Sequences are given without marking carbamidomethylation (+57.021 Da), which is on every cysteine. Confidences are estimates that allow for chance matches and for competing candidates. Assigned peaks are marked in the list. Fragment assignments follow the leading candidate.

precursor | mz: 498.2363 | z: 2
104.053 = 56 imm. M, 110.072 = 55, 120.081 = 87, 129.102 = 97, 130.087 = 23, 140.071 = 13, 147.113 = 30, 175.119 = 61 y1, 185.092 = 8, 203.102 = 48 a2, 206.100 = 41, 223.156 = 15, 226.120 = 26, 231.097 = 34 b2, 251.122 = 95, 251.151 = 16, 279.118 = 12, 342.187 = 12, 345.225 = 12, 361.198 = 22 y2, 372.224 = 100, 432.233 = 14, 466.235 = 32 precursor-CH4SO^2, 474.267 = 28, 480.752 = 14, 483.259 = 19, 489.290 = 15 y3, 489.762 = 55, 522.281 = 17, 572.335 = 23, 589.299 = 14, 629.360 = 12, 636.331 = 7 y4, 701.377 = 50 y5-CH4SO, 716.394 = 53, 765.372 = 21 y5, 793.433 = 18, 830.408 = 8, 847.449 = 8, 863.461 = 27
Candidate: TEEM[Oxidation]KWR
ID confidence: 0.99
Mods: oxidation on M4
Chemical formula: C42H66N12O14S
Theoretical neutral mass: 994.4542 Da
Matched intensity: 27%
Species: Homo sapiens
Order taken from the database: T1-E2

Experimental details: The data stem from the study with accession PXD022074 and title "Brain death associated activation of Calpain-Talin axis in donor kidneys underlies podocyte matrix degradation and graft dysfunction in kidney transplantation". Species sampled: Homo sapiens. The peptides result from digestion with trypsin. Data acquired on Q Exactive HF.